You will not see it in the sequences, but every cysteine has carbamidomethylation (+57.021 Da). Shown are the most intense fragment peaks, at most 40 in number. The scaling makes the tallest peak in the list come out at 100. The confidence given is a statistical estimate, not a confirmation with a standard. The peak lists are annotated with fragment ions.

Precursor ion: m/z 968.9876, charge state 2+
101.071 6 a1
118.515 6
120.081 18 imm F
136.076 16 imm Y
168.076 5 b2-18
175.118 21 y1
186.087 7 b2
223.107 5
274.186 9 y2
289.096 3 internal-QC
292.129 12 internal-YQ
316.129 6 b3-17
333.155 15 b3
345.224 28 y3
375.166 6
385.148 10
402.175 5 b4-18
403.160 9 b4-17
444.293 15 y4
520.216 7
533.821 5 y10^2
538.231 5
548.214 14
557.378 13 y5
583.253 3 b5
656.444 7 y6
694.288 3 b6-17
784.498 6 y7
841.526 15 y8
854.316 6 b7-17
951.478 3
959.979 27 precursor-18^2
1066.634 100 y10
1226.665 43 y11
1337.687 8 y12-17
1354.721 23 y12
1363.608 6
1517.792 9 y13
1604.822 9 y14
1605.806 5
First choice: QGFSYQCPQGQVIVAVR
Conf.: high, 99%
Elemental formula: C85H133N25O25S
Theoretical neutral mass: 1935.9625 Da
Precursor mass error: -1.0 ppm
Bonds covered: 14 of 16
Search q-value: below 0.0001
Protein: Dermatopontin (DPT, Q07507)
Species: Homo sapiens

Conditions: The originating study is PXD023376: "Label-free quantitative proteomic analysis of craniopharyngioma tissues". The sample originates from Homo sapiens. Frozen tumor tissue digested with trypsin; label-free nanoLC-MS/MS on Ultimate 3000 RSLC with EASY-Spray C18 50 cm column coupled to Q Exactive Plus, data-dependent top-15 HCD acquisition. The sample: material: tumor tissue; clinical group: papillary craniopharyngioma. Protease used: trypsin. Fragmentation by HCD; spectra measured on Q Exactive Plus.